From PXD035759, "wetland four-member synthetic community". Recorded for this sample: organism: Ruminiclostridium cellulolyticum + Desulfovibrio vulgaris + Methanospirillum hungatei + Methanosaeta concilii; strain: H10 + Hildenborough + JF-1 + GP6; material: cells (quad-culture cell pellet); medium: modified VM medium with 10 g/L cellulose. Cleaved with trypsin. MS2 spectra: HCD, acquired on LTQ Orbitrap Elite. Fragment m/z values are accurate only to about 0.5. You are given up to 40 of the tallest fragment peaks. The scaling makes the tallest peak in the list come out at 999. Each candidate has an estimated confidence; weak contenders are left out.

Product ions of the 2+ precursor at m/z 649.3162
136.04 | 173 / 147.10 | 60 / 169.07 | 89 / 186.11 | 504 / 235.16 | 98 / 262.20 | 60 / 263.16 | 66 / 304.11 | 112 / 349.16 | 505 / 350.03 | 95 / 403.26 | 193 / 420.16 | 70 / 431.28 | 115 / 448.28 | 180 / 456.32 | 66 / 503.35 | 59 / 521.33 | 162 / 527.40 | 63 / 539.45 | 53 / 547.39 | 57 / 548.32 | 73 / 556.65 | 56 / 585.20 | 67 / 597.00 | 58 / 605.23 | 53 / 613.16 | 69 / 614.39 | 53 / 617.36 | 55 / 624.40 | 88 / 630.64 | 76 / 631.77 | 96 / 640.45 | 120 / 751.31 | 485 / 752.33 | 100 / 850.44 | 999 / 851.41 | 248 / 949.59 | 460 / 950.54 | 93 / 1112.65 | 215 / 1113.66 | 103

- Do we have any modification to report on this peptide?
  No, nothing to report.

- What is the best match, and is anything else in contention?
  ANYVVTEGTTDK
Est. probability: 99%
Other candidates: nothing close

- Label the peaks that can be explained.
  y1 (147.10); y2 (262.20); y5 (521.33); y7 (751.31); y8 (850.44); y9 (949.59); y10 (1112.65); b2 (186.11); b3 (349.16); b4 (448.28); b5 (547.39); y5-18 (503.35); b2-17 (169.07); b4-17 (431.28); a4 (420.16); p-18^2 (640.45); imm(Y) (136.04); b3 iso1 (350.03); y7 iso1 (752.33); y8 iso1 (851.41); y9 iso1 (950.54); y10 iso1 (1113.66)

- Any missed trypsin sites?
  It has none.

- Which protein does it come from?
  SLH domain-containing protein (Ccel_3398, B8I1Q1, Ruminiclostridium cellulolyticum), residues 258 to 269.

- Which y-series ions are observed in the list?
  y1, y2, y5, y7, y8, y9 and y10.